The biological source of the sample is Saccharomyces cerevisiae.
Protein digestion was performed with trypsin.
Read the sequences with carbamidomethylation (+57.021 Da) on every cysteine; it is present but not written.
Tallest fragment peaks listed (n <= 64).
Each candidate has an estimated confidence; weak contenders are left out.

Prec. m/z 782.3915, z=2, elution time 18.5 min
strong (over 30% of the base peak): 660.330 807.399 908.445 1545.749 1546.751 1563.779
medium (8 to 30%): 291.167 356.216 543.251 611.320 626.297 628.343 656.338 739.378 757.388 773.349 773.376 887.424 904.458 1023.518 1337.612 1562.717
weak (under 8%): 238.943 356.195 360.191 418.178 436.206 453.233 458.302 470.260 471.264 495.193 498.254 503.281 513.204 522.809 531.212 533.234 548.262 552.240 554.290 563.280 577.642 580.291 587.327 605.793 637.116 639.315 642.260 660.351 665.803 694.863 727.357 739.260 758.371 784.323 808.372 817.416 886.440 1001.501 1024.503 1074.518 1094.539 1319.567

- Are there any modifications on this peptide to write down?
  No, none.

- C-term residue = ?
  It is lysine (K).

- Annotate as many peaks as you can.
  y3+ +SGK = 291.167, y6+ +SNA = 563.280, y7+ +P = 660.330, y8+ +F = 807.399, y9+ +T = 908.445, y10+ +W = 1094.539, y12+ +EN = 1337.612, b3+ +ILE = 356.216, b4+ +N = 470.260, b5+ +W = 656.338, b6+ +T = 757.388, b7+ +F = 904.458, b8+ +P = 1001.501, b4-NH3+ = 453.233, b5-NH3+ = 639.315, b6-H2O+ = 739.378, b7-H2O+ = 886.440, b7-NH3+ = 887.424, a5+ = 628.343, precursor+ = 1563.779

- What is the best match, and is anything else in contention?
  ILENWTFPSNASGK (confidence 0.99)